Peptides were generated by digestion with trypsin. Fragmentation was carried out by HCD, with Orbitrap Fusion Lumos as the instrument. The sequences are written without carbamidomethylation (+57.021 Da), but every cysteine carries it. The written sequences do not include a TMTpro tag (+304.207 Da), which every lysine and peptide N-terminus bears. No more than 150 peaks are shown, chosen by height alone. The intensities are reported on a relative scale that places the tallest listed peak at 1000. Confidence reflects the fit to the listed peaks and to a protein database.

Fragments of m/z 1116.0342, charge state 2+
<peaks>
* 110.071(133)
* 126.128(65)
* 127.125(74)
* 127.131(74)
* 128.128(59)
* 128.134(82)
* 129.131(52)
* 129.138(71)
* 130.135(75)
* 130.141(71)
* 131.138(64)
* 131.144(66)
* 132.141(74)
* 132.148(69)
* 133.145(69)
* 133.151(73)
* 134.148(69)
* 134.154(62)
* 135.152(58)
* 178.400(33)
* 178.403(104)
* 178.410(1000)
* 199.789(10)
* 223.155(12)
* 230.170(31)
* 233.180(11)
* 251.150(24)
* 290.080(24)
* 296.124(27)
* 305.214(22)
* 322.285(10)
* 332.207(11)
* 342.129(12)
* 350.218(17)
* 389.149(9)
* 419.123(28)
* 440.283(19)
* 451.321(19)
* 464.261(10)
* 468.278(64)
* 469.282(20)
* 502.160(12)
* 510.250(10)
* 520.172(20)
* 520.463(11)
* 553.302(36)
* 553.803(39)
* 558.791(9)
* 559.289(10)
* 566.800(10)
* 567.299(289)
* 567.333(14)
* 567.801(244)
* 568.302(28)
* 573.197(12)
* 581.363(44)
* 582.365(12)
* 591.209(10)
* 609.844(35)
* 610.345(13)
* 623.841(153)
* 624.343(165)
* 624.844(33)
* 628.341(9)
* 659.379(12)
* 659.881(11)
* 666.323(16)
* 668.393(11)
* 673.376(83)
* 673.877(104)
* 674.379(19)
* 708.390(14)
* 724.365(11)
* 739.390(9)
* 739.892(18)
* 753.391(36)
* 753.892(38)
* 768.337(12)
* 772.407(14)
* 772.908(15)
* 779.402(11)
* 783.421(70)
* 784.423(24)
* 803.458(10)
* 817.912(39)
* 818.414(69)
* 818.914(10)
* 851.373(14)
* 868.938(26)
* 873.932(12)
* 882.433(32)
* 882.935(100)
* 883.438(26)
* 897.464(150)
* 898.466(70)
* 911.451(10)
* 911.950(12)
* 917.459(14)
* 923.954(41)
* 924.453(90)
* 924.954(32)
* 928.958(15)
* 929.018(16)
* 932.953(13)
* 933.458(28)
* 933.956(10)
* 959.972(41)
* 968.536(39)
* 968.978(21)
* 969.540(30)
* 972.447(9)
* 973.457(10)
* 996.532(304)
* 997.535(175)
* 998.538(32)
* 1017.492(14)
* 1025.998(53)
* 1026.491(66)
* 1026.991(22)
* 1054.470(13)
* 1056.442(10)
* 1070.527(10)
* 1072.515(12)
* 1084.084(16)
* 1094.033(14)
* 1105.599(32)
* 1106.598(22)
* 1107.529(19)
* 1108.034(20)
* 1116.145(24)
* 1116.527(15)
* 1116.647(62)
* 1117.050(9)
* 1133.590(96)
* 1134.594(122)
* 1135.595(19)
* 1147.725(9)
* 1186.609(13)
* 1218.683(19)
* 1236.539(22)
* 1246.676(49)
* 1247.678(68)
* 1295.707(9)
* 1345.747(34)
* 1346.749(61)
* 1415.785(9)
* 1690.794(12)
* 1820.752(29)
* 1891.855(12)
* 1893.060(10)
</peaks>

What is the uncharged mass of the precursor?
Using (m/z − 1.00728) × 2, the mass is 2230.054 Da.

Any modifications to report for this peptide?
No reportable modification.

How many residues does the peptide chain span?
It contains 16 residues.

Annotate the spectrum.
296.124 -> y2; 468.278 -> b1; 581.363 -> b2; 668.393 -> b3; 783.421 -> b4; 897.464 -> b5; 996.532 -> b6; 1133.590 -> b7; 1246.676 -> b8; 623.841 -> b8++; 1345.747 -> b9; 673.376 -> b9++; 753.391 -> b10++; 817.912 -> b11++; 882.433 -> b12++; 932.953 -> b13++; 923.954 -> b13-H2O++; 440.283 -> a1; 968.536 -> a6; 1105.599 -> a7; 1218.683 -> a8; 1107.529 -> prec-NH3++; 350.218 -> internal VHL; 389.149 -> internal VCE; 419.123 -> internal CEE; 464.261 -> internal NVHL; 510.250 -> internal HLVC; 520.172 -> internal CEET; 110.071 -> Imm-H; 305.214 -> intact tag; 126.128 -> reporter; 127.125 -> reporter; 127.131 -> reporter; 128.128 -> reporter; 128.134 -> reporter; 129.131 -> reporter; 129.138 -> reporter; 130.135 -> reporter; 130.141 -> reporter; 131.138 -> reporter; 131.144 -> reporter; 132.141 -> reporter; 132.148 -> reporter; 133.145 -> reporter; 133.151 -> reporter; 134.148 -> reporter; 134.154 -> reporter; 135.152 -> reporter; 469.282 -> b1 isotope; 582.365 -> b2 isotope; 624.343 -> b8++ isotope; 624.844 -> b8++ 2nd isotope; 673.877 -> b9++ isotope; 674.379 -> b9++ 2nd isotope; 753.892 -> b10++ isotope; 784.423 -> b4 isotope; 818.414 -> b11++ isotope; 818.914 -> b11++ 2nd isotope; 898.466 -> b5 isotope; 933.458 -> b13++ isotope; 933.956 -> b13++ 2nd isotope; 969.540 -> a6 isotope; 997.535 -> b6 isotope; 998.538 -> b6 2nd isotope; 1106.598 -> a7 isotope; 1108.034 -> prec-NH3++ isotope; 1134.594 -> b7 isotope; 1135.595 -> b7 2nd isotope; 1247.678 -> b8 isotope

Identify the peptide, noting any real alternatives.
YLSDNVHLVCEETANY (confidence 99%)